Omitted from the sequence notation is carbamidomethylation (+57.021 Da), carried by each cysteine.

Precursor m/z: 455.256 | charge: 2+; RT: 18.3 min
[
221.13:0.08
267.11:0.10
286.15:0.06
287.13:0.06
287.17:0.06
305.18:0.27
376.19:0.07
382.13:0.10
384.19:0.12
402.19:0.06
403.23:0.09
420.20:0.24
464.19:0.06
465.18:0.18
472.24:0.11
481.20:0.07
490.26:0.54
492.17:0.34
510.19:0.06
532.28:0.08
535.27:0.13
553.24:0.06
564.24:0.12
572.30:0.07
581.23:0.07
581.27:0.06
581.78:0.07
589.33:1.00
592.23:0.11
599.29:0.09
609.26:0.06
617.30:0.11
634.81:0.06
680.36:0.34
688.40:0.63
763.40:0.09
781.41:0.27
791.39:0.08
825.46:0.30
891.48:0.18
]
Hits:
  KTFIDTGK (very high)
Modified residues: none | Elemental formula: C41H68N10O13 | Backbone bonds with an ion: 5 of 7 | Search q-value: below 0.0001 | Neutral mass: 908.497 Da
Fragment ions: y3-H2O 287.17 | y3 305.18 | y4-H2O 402.19 | y4 420.20 | y6 680.36 | b7 763.40 | y7 781.41

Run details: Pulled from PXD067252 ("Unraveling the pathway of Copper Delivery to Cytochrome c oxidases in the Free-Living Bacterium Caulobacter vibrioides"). Taxon: Caulobacter vibrioides NA1000. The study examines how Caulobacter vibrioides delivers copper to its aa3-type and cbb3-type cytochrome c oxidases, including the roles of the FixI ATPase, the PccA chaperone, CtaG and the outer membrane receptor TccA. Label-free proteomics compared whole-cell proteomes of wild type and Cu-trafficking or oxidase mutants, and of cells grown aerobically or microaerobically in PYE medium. The sample: strain: NA1000; material: whole cells. The proteins had been digested by trypsin. Instrument = timsTOF Pro.